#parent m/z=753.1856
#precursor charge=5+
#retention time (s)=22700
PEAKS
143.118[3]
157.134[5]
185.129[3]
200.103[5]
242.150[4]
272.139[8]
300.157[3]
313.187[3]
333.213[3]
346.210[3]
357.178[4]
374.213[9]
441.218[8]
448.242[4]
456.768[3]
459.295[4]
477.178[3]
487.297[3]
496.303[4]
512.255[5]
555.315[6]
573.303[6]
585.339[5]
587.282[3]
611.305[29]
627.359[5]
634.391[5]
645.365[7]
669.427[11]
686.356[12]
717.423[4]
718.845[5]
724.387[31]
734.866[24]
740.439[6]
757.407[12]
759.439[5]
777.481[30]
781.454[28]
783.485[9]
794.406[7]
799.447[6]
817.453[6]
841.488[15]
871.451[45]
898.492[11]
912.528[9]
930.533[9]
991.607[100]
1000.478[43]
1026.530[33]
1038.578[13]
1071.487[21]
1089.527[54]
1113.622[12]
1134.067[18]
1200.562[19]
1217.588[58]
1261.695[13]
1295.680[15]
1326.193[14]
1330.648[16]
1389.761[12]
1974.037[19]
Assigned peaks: 346.210: y3, 459.295: y4, 669.427: y6, 783.485: y7, 898.492: y8, 1113.622: y10, 1389.761: y12, 1026.530: y17 2+, 242.150: b3, 555.315: b6, 686.356: b7, 871.451: b9, 1000.478: b10, 143.118: a2, 200.103: internal AGA, 300.157: internal VAE, 313.187: internal IQA, 357.178: internal NEL
First choice: AVAEALMANELAGAALDVFEEEKEFSKDNPLIQAK
ID confidence: fairly high, 90%
Modifications: none | Monoisotopic mass: 3760.8870 Da | Explained intensity: 25% | Bond coverage: 13 of 34 | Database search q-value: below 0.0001 | Species: Toxoplasma gondii | Measured neutral mass: 3760.892 Da

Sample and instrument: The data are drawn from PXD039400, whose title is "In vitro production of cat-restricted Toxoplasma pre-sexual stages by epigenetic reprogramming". Species in the dataset: Homo sapiens and Toxoplasma gondii RH. Experimental condition: strain: RH AP2XII-1 mAID / AP2XI-2 mAID; material: infected human foreskin fibroblast cells; genotype: AP2XII-1 and AP2XI-2 conditional double knockdown (auxin-inducible degron); treatment: indole-3-acetic acid (AP2 depletion); time: 48 h; medium: DMEM with 10% fetal bovine serum. The protease here was trypsin. Mass spectrometer used: Q Exactive HF.